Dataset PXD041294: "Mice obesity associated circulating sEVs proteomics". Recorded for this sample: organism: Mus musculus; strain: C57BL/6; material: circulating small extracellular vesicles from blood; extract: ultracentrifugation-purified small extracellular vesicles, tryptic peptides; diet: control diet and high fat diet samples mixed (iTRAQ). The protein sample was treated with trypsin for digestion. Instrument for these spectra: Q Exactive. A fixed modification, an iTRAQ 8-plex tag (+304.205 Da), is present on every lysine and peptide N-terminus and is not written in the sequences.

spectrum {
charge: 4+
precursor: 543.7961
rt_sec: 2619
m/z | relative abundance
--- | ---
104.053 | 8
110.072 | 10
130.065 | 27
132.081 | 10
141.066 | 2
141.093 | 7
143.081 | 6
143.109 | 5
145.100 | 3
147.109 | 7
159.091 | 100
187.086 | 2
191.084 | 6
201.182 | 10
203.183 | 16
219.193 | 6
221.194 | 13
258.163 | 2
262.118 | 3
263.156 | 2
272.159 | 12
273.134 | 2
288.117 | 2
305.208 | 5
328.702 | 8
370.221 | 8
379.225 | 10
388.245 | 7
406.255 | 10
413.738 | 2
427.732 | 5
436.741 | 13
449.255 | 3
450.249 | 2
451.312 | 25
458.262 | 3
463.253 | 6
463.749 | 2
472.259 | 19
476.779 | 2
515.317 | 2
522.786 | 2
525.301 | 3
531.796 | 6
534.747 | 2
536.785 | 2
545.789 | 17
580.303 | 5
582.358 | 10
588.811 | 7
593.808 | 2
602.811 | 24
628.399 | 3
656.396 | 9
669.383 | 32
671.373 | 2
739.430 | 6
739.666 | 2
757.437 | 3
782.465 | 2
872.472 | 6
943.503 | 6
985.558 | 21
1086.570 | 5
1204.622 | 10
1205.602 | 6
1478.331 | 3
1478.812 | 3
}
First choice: THITN[+0.9840]AFNWLSMK, 0.99
Modified residues: deamidation on N5
Calculated mass: 2171.1659 Da
Precursor mass error: -4.9 ppm
Matched intensity: 65%
Backbone bonds with an ion: 12 of 12
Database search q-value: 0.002
Stretches of unproven order: none
Peak identities:
451.312,y1 +K
582.358,y2 +M
669.383,y3 +S
782.465,y4 +L
406.255,b1 +T
272.159,b2^2 +H
656.396,b3 +I
328.702,b3^2
757.437,b4 +T
379.225,b4^2
872.472,b5 +N[+0.9840]
436.741,b5^2
943.503,b6 +A
472.259,b6^2
545.789,b7^2 +F
1204.622,b8 +N
602.811,b8^2
525.301,b2-H2O
263.156,b2-H2O^2
739.430,b4-H2O
370.221,b4-H2O^2
427.732,b5-H2O^2
463.253,b6-H2O^2
463.749,b6-NH3^2
536.785,b7-H2O^2
593.808,b8-H2O^2
515.317,a2
628.399,a3
262.118,FN internal
288.117,TN[+0.9840]A internal
104.053,Imm-M
110.072,Imm-H
159.091,Imm-W
305.208,cleaved tag